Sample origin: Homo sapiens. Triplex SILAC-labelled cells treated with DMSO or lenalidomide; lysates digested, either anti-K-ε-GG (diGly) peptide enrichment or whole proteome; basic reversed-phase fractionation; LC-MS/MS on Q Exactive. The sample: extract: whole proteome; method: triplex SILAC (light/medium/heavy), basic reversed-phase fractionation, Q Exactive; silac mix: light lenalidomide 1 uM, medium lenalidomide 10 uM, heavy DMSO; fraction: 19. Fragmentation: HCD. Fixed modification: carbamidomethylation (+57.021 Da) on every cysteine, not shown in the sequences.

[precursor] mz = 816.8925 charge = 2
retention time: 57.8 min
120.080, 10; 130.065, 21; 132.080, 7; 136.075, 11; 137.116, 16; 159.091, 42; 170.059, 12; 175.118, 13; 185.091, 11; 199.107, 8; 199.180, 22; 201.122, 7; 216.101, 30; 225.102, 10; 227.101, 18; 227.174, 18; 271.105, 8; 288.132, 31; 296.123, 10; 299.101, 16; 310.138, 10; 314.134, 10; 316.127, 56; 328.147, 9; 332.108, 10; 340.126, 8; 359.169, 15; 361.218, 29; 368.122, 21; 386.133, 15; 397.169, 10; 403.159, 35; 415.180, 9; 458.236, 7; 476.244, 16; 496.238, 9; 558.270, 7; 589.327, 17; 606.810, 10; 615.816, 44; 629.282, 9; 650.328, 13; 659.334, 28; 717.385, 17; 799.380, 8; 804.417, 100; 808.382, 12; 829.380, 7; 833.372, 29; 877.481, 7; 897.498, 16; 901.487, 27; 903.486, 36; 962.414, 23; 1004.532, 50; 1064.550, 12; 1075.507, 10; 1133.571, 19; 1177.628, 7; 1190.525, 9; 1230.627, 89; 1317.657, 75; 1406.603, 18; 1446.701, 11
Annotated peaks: 159.091 imm(W) | 175.118 y1 | 185.091 int(SP) | 199.107 int(PE-CO) | 201.122 int(TV) | 227.101 int(PE) | 288.132 a2 | 296.123 int(ESP-H2O) | 310.138 int(PET-H2O) | 314.134 int(ESP) | 316.127 b2 | 328.147 int(PET) | 361.218 y3 | 403.159 b3 | 415.180 int(SPET) | 458.236 y4-H2O | 476.244 y4 | 589.327 y5 | 606.810 y11-H2O++ | 615.816 y11++ | 650.328 y12-H2O++ | 659.334 y12++ | 717.385 y6 | 804.417 y7 | 808.382 precursor-NH3++ | 903.486 y8 | 1004.532 y9 | 1133.571 y10 | 1230.627 y11 | 1317.657 y12 | 1446.701 y13
Suggested sequence: WESPETVSQLDSVR
Reliability: secure, 99%
PTMs: none
Calculated monoisotopic mass: 1631.7791 Da
Matched intensity: 65%
Backbone bonds with an ion: 12 of 13
Protein: SWI/SNF complex subunit SMARCC1 (SMARCC1, Q92922)
Protein positions: 43-56
Taxon: Homo sapiens
Order taken from the database: S12-V13